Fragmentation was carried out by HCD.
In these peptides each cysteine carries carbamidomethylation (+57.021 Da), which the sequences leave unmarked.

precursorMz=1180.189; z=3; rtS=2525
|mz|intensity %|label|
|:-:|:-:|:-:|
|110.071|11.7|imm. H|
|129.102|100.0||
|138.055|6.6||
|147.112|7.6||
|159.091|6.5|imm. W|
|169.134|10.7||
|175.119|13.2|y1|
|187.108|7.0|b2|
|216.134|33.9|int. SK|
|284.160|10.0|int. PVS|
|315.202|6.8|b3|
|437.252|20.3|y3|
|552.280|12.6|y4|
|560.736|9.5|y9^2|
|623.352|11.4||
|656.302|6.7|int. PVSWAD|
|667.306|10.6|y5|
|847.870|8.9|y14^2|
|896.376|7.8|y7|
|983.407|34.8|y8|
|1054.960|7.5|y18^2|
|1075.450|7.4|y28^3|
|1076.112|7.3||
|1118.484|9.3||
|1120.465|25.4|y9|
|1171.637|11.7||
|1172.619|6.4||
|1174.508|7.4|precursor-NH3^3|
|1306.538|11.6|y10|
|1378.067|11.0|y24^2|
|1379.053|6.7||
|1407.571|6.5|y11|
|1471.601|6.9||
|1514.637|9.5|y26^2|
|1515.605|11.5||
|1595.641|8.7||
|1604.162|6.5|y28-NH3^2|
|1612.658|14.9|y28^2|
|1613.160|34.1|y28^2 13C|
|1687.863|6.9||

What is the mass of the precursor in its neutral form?
Taking the proton mass 1.00728 off the m/z and then multiplying by 3 gives 3537.545 Da.

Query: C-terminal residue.
R = arginine.

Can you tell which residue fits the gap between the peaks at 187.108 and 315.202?
The spacing of 128.094 matches lysine (K), whose residue mass is 128.095.

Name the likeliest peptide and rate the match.
  VSKPVSWADETDDLEGDVSTTWHSNDDDVYR, probability 99%